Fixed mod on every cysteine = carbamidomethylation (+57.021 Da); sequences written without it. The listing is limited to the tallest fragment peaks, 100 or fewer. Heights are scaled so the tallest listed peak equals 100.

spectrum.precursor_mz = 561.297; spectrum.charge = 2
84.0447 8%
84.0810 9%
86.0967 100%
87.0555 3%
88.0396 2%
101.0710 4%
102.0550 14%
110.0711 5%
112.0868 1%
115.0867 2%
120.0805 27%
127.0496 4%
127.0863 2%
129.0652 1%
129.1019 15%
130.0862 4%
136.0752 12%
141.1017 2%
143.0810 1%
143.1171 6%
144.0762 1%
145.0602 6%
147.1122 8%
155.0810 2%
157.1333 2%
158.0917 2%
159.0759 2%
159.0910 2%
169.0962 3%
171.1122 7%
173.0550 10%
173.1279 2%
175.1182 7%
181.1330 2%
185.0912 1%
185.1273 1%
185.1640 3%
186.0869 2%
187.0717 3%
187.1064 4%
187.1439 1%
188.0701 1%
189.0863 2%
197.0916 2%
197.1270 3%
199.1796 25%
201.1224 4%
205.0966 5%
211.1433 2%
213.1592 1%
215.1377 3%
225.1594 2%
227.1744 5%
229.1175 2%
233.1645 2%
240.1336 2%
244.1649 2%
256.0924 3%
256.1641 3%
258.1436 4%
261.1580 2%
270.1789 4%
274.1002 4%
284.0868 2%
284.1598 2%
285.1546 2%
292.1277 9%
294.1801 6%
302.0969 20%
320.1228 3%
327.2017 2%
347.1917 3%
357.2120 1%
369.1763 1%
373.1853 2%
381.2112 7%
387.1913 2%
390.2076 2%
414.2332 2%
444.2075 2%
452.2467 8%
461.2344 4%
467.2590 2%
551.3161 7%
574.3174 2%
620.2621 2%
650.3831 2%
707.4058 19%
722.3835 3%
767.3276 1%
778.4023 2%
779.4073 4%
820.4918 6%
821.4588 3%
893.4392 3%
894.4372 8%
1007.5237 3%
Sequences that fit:
#1 N[Deamidated]GEIGVVASFK (very strong, 98%)
Mods: deamidation on N1
Chemical formula: C50H80N12O17
Calculated monoisotopic mass: 1120.5764 Da
Matched intensity: 61%
Backbone bonds with an ion: 9 of 10
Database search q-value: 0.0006
Species: Phaeodactylum tricornutum
Order taken from the database: N1-G2
Ion assignments: 84.0447 Imm-E-H2O; 84.0810 Imm-K-NH3; 86.0967 Imm-L/I; 88.0396 a1; 102.0550 Imm-E; 120.0805 Imm-F; 129.1019 y1-H2O; 130.0862 y1-NH3; 143.1171 int IG-CO; 145.0602 a2; 147.1122 y1; 159.0759 int AS; 171.1122 int IG; 173.0550 b2; 187.0717 int GE; 240.1336 int VAS-H2O; 256.1641 int GVV; 258.1436 int VAS; 270.1789 int IGV; 274.1002 a3; 284.0868 b3-H2O; 294.1801 y2; 302.0969 b3; 327.2017 int GVVA; 357.2120 int VVAS; 381.2112 y3; 452.2467 y4; 551.3161 y5; 650.3831 y6; 707.4058 y7; 820.4918 y8

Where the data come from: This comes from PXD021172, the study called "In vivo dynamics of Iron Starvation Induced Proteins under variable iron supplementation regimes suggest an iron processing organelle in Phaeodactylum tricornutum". This sample is of Phaeodactylum tricornutum origin. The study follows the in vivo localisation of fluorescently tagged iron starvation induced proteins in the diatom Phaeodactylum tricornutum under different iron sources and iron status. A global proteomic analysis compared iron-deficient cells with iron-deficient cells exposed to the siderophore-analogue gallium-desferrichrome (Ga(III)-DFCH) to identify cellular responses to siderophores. Protein cleavage by trypsin. Instrument: Q Exactive Plus.